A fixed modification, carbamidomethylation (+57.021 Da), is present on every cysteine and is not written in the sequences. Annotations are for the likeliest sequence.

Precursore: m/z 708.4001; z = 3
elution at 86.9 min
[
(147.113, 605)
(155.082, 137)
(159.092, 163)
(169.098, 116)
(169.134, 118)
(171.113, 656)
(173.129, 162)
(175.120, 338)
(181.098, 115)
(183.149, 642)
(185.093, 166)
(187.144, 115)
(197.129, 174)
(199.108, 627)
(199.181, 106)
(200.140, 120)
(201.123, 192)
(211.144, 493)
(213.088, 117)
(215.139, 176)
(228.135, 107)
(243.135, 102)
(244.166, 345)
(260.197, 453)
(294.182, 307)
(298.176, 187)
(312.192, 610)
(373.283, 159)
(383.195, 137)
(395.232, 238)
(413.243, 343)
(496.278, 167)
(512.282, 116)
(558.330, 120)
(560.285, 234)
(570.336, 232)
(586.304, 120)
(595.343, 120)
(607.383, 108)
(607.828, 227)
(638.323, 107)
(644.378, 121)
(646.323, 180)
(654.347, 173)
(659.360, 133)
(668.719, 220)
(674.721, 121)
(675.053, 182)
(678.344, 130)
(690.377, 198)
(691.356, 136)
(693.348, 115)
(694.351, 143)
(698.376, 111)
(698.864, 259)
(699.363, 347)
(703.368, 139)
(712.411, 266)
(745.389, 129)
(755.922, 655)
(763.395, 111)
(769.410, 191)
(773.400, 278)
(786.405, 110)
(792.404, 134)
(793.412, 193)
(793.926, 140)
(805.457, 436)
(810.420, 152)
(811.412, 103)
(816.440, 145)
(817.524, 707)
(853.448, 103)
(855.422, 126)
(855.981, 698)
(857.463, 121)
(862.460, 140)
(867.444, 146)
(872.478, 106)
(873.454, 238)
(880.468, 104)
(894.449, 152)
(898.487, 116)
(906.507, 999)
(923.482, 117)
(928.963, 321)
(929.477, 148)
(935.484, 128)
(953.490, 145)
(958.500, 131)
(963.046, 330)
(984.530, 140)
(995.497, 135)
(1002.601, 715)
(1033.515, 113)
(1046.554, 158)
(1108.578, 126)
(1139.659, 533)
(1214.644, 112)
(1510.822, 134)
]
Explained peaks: y1 at 147.113; a2 at 171.113; TV-CO internal at 173.129; b2-H2O at 181.098; PL-CO internal at 183.149; y3 2+ at 187.144; LT-H2O internal at 197.129; b2 at 199.108; NI-CO internal at 200.140; TV internal at 201.123; PL internal at 211.144; LT internal at 215.139; NI internal at 228.135; y2 at 260.197; b3-H2O at 294.182; PLS internal at 298.176; b3 at 312.192; y3 at 373.283; b4-H2O at 395.232; b4 at 413.243; b5-H2O at 496.278; PLSFL internal at 558.330; y10 2+ at 570.336; b6-H2O at 595.343; y5 at 607.383; y19 3+ at 674.721; y19 3+ iso1 at 675.053; y13 2+ at 712.411; y14 2+ at 755.922; y15 2+ at 805.457; y7 at 817.524; b9-H2O at 853.448; y16 2+ at 855.981; b17-NH3 2+ at 867.444; y17 2+ at 906.507; y18 2+ at 963.046; b10 at 984.530; y9 at 1002.601; y10 at 1139.659
Top candidate: TPLTTVSGNIHGQPLSFLIK
Certainty: high, 99%
Modifications: none | Chemical formula: C97H159N25O28 | Calculated monoisotopic mass: 2122.1786 Da | Error: -0.1 ppm | Backbone bonds with an ion: 14 of 19 | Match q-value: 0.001 | Species: Mus musculus

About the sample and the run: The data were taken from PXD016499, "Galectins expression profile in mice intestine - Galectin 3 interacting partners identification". The sample was sourced from Mus musculus. Digestion of the proteins employed trypsin. Note that fragmentation was by HCD.